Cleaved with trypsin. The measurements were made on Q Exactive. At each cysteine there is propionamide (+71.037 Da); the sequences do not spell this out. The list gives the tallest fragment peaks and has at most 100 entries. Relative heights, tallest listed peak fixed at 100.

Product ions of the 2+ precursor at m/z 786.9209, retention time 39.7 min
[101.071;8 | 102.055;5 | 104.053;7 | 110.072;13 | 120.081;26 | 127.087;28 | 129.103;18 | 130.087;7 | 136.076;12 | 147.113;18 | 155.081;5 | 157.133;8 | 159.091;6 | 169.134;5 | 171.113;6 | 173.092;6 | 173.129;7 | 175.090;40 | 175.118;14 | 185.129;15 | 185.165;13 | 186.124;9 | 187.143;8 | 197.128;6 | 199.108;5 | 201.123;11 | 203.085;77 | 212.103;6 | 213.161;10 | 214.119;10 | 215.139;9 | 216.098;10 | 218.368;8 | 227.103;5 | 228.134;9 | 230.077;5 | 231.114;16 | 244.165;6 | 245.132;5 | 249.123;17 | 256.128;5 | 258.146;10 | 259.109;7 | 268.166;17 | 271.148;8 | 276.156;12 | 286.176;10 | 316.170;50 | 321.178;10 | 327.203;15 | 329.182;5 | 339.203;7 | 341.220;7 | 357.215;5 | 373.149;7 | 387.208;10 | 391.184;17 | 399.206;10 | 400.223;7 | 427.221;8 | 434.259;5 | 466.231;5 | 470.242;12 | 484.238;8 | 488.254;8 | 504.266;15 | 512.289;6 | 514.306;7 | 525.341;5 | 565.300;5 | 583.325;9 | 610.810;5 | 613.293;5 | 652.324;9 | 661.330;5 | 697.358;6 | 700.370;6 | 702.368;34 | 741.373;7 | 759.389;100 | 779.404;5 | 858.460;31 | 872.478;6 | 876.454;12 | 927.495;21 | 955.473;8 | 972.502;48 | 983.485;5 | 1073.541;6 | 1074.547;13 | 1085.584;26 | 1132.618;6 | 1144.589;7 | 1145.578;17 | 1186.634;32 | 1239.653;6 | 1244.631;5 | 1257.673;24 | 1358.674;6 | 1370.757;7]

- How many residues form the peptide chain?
  Residue count: 15.

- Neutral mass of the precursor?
  Computed: 1571.827 Da. Method: (m/z − 1.00728) × 2.

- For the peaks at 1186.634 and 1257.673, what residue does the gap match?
  The interval measures 71.039 and matches alanine (A), residue mass 71.037.

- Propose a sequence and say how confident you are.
  AMLATLNVGPTLDEK (0.99)

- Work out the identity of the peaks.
  102.055 immonium E, 104.053 immonium M, 127.087 int. GP-CO, 129.103 y1-H2O, 130.087 y1-NH3, 147.113 y1, 155.081 int. GP, 157.133 int. LA-CO, 171.113 int. PT-CO, 173.092 int. AT, 175.090 a2, 185.129 int. LA, 186.124 int. NV-CO, 187.143 int. TL-CO, 197.128 int. TL-H2O, 199.108 int. PT, 203.085 b2, 214.119 int. NV, 215.139 int. TL, 228.134 int. LN, 245.132 int. ML, 256.128 int. GPT, 258.146 y2-H2O, 268.166 int. LAT-H2O, 276.156 y2, 286.176 int. LAT, 316.170 b3, 327.203 int. LNV, 329.182 int. TLN, 387.208 b4, 391.184 y3, 400.223 int. ATLN, 427.221 int. PTLD, 470.242 b5-H2O, 488.254 b5, 504.266 y4, 583.325 b6-H2O, 702.368 y6, 741.373 y7-H2O, 759.389 y7, 858.460 y8, 955.473 y9-NH3, 972.502 y9, 1085.584 y10, 1186.634 y11, 1239.653 y12-H2O, 1257.673 y12, 1370.757 y13

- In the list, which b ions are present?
  b2, b3, b4 and b5.